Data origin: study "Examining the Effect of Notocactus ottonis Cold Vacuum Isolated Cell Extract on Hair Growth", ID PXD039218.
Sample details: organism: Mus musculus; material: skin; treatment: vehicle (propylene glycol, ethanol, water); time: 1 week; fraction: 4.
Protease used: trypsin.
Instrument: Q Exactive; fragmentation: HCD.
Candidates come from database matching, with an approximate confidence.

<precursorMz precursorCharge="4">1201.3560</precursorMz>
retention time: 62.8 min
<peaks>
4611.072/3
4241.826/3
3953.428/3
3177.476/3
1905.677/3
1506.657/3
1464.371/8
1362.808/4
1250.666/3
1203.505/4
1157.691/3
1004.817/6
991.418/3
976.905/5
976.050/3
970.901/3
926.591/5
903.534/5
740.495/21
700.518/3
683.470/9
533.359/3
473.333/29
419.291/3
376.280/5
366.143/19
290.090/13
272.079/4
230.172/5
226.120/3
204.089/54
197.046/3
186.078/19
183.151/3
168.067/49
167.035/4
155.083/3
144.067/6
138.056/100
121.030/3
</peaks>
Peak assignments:
- 138.056: oxonium HexNAc fragment
- 144.067: oxonium HexNAc fragment
- 155.083: int. GP
- 168.067: oxonium HexNAc-2H2O
- 186.078: oxonium HexNAc-H2O
- 204.089: oxonium HexNAc
- 230.172: cleaved tag
- 366.143: oxonium HexHexNAc
- 376.280: y1+
- 419.291: b3++
- 473.333: y2+
- 683.470: y4+
- 700.518: b2+
- 740.495: y5+
- 926.591: y7+
- 1362.808: Y0++
- 1464.371: Y1++
Assignment: (tmt)-K(tmt)LHINYNNLTESVGPLPK(tmt), glycosylated (about 2077 Da of glycan, composition uncertain), taking the precursor as the M+1 isotope peak
Posterior probability: 90%
Precursor neutral mass: 4801.395 Da